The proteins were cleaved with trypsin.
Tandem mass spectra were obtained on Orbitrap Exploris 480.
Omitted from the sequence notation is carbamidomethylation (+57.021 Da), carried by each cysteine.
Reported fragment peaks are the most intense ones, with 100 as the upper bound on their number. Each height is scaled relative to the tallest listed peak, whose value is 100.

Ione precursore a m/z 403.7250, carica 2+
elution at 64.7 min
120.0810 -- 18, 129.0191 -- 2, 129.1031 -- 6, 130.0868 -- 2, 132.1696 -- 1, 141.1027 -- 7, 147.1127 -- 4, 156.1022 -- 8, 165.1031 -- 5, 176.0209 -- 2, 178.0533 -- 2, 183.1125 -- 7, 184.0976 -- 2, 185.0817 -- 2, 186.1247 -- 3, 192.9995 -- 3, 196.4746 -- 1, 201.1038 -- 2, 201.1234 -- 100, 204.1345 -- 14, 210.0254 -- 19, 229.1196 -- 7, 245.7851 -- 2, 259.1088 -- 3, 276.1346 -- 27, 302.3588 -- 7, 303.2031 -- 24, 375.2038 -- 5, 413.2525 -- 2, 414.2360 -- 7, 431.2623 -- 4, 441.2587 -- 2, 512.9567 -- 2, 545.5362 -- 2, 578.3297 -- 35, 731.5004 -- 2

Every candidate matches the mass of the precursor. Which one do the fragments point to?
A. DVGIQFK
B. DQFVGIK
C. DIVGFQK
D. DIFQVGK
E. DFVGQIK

D; DIFQVGK. b and y ions that find a matching peak: 1 for A, 1 for B, 3 for C, 6 for D and 1 for E.

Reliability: 0.99
Fragment ions: [(147.1127, "y(1)"), (204.1345, "y(2)"), (303.2031, "y(3)"), (431.2623, "y(4)"), (578.3297, "y(5)"), (229.1196, "b(2)"), (129.1031, "y(1)-18"), (130.0868, "y(1)-17"), (186.1247, "y(2)-18"), (413.2525, "y(4)-18"), (414.2360, "y(4)-17"), (201.1234, "a(2)"), (276.1346, "internal-FQ"), (375.2038, "internal-FQV"), (120.0810, "immonium F")]